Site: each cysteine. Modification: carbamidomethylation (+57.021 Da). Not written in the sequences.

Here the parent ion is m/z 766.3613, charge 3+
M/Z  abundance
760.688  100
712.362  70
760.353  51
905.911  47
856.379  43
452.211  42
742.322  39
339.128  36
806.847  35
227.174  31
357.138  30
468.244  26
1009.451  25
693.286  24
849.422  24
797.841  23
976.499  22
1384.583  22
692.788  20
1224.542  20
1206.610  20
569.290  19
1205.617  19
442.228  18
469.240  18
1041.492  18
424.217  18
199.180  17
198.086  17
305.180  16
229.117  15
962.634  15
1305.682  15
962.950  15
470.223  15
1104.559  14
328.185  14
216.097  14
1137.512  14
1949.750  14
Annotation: y3 +TGK = 305.180 | y4 +Y = 468.244 | y6 +PF = 712.362 | y7 +H = 849.422 | y8 +C = 1009.451 | y9 +Q = 1137.512 | y10 +S = 1224.542 | y11 +C = 1384.583 | y11++ = 692.788 | y12++ +V = 742.322 | y13++ +E = 806.847 | y14++ +V = 856.379 | y15++ +V = 905.911 | y18++ +GTI = 1041.492 | b2 +QS = 216.097 | y13-H2O++ = 797.841 | b2-H2O = 198.086 | b4-NH3 = 357.138 | b5-H2O = 469.240 | b5-NH3 = 470.223 | b6-NH3 = 569.290 | parent-H2O+++ = 760.353 | parent-NH3+++ = 760.688 | int. VE = 229.117 | int. VVE = 328.185 | y11++ M+1 = 693.286
Plausible peptides:
1) QSGTIVVEVCSQCHPFYTGK, 99%
Formula: C99H153N27O32S2
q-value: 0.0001

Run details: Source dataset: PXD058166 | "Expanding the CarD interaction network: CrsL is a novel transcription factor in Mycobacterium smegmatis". Material from Mycolicibacterium smegmatis was analysed. The proteins were cleaved with trypsin. Peptides were fragmented with HCD and the spectra were recorded on Orbitrap Fusion Lumos.